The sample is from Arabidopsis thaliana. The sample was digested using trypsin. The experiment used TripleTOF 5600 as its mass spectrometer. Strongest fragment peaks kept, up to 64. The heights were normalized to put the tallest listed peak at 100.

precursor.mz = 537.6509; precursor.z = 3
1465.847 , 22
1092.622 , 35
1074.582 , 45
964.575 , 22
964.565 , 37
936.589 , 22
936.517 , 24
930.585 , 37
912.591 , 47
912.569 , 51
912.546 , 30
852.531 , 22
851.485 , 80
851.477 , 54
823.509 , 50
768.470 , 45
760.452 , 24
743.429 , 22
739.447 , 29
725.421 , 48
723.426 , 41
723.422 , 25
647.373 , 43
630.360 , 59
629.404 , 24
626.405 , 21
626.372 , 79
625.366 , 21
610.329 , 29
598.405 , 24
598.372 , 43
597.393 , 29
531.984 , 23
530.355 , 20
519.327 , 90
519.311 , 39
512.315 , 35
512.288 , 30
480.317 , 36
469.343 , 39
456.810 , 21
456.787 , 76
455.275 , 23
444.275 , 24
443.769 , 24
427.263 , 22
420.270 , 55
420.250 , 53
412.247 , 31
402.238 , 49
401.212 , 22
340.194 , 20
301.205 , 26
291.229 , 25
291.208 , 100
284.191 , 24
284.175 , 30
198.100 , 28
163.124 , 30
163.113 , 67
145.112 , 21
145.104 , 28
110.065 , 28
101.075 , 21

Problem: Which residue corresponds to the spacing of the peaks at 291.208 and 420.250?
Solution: The gap equals 129.042 and corresponds to glutamate (E), which has a residue mass of 129.043.

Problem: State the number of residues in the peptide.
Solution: 11 amino acid residues.

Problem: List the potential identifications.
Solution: (+144.10)-RPVEPQLQVEK(+144.10)
Match probability: 0.99

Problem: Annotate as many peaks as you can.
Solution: y1 +K(+144.10) at 291.208, y2 +E at 420.250, y3 +V at 519.327, y4 +Q at 647.373, y5 +L at 760.452, b1 +(+144.10)-R at 301.205, b4 +PVE at 626.372, b5 +P at 723.426, b6 +Q at 851.485, b7 +L at 964.565, b8 +Q at 1092.622, y2-H2O at 402.238, y4-NH3 at 630.360, y5-NH3 at 743.429, a3 at 469.343, a4 at 598.372, precursor-NH3+++ at 531.984